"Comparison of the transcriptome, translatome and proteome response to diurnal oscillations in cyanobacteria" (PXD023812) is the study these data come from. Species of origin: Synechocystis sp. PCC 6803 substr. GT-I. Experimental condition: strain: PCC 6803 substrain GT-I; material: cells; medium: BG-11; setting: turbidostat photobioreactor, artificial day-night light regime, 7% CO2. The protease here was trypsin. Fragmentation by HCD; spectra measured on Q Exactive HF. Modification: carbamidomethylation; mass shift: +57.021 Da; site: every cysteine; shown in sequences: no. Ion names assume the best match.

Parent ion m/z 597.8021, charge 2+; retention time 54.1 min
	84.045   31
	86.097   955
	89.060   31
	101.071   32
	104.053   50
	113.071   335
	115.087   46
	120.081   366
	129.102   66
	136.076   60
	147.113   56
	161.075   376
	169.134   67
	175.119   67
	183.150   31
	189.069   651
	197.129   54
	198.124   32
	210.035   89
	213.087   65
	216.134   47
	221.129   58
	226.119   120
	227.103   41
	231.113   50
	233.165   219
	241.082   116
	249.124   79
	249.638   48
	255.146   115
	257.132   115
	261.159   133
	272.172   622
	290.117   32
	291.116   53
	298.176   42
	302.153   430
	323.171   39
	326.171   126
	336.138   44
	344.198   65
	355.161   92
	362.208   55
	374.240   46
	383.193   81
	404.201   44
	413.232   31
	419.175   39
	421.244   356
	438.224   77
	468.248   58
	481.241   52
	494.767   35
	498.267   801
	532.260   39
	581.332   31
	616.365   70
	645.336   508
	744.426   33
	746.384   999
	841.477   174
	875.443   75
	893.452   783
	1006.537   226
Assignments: 84.045 [imm. E-H2O], 86.097 [imm. L/I], 104.053 [imm. M], 120.081 [imm. F], 161.075 [a2], 175.119 [y1], 189.069 [b2], 221.129 [int(FT-CO)], 227.103 [int(PE)], 231.113 [int(FT-H2O)], 233.165 [int(LF-CO)], 249.124 [int(FT)], 255.146 [y2-NH3], 261.159 [int(LF)], 272.172 [y2], 302.153 [b3], 323.171 [y5++], 344.198 [int(LFT-H2O)], 362.208 [int(LFT)], 438.224 [y7-H2O++], 481.241 [y4-NH3], 494.767 [y8-H2O++], 498.267 [y4], 532.260 [b5-H2O], 645.336 [y5], 746.384 [y6], 875.443 [y7-H2O], 893.452 [y7], 1006.537 [y8]
Possible sequences:
1. GMLFTFPEPR 0.99
PTMs: none
Theoretical neutral mass: 1193.5903 Da
Bonds covered: 7 of 9
Source protein: Slr1236 protein (slr1236, P73483)
Organism: Synechocystis sp.
Precursor neutral mass: 1193.590 Da
Residues whose order the peaks leave open: G1-M2, P7-E8